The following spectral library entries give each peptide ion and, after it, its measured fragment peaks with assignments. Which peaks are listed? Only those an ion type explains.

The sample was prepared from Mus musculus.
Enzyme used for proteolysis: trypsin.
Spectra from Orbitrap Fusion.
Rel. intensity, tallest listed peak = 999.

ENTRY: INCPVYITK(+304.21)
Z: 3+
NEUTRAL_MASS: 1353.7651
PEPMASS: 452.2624
|Peak m/z|Abundance|Ion|
|---|---|---|
|136.076|932|Y immonium|
|228.135|234|b2|
|300.139|202|internal-CPV|
|305.215|417|intact tag|
|315.112|136|internal-NCP|
|331.145|157|b3|
|360.193|198|internal-PVY|
|411.172|149|b4-NH3|
|414.181|140|internal-NCPV|
|428.198|174|b4|
|552.371|999|y2|
|665.453|130|y3|
Match confidence: almost certain

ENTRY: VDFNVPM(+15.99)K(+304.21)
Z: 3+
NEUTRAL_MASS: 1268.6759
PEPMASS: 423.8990
|Peak m/z|Abundance|Ion|
|---|---|---|
|120.081|999|F immonium|
|187.108|263|a2|
|215.103|264|b2|
|305.215|372|intact tag|
|316.210|251|y3-CH4SO^2+|
|344.163|80|b3-H2O|
|348.209|475|y3^2+|
|362.172|108|b3|
|377.146|326|internal-DFN|
|451.321|957|y1|
|476.217|138|b4|
|534.359|789|y2-CH4SO|
|575.284|83|b5|
|598.357|216|y2|
|631.412|696|y3-CH4SO|
|695.409|186|y3|
Match confidence: almost certain

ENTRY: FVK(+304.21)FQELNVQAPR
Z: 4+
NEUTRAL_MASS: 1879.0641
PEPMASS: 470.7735
|Peak m/z|Abundance|Ion|
|---|---|---|
|120.081|999|F immonium|
|136.590|29|y2^2+|
|158.093|85|y1-NH3|
|175.119|371|y1|
|219.150|361|a2|
|228.135|71|internal-LN|
|230.114|44|internal-QE-CO|
|247.145|100|b2|
|255.146|467|y2-NH3|
|258.109|89|internal-QE|
|272.173|284|y2|
|276.135|163|internal-FQ|
|305.216|421|intact tag|
|326.184|66|y3-NH3|
|340.228|79|b3^2+|
|343.210|544|y3|
|405.178|87|internal-FQE|
|453.258|95|y4-H2O|
|454.243|285|y4-NH3|
|532.380|132|internal-VK(+304.21)|
|542.312|34|b6^2+|
|552.385|72|internal-K(+304.21)F-CO|
|570.339|100|y5|
|580.380|185|internal-K(+304.21)F|
|679.448|271|b3|
|684.380|61|y6|
|708.440|111|internal-K(+304.21)FQ|
|826.517|38|b4|
|837.480|51|internal-K(+304.21)FQE|
|909.486|39|y8-NH3|
|926.511|40|y8|
Match confidence: almost certain

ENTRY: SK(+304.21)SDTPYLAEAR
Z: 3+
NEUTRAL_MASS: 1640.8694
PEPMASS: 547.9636
|Peak m/z|Abundance|Ion|
|---|---|---|
|136.076|130|Y immonium|
|158.093|53|y1-NH3|
|175.119|207|y1|
|185.129|26|internal-LA|
|189.088|34|internal-DT-CO|
|199.072|30|internal-DT-H2O|
|199.108|37|internal-TP|
|201.088|55|internal-AE|
|203.066|85|internal-SD|
|217.082|115|internal-DT|
|229.130|69|y2-NH3|
|233.129|475|internal-PY-CO|
|246.157|552|y2|
|249.160|52|internal-YL-CO|
|261.124|218|internal-PY|
|277.156|45|internal-YL|
|286.104|59|internal-SDT-H2O|
|295.186|40|b3-H2O^2+|
|304.115|61|internal-SDT|
|305.215|429|intact tag|
|348.193|42|internal-YLA|
|358.174|33|y3-NH3|
|374.208|108|internal-PYL|
|375.200|69|y3|
|410.222|37|y7^2+|
|446.237|318|y4|
|492.348|52|a2|
|502.333|81|b2-H2O|
|503.317|43|b2-NH3|
|520.343|486|b2|
|559.321|608|y5|
|607.375|87|b3|
|635.371|66|internal-K(+304.21)SD|
|704.388|40|b4-H2O|
|795.452|48|a5|
|819.438|999|y7|
|823.448|96|b5|
|1104.530|39|y10-H2O|
Match confidence: almost certain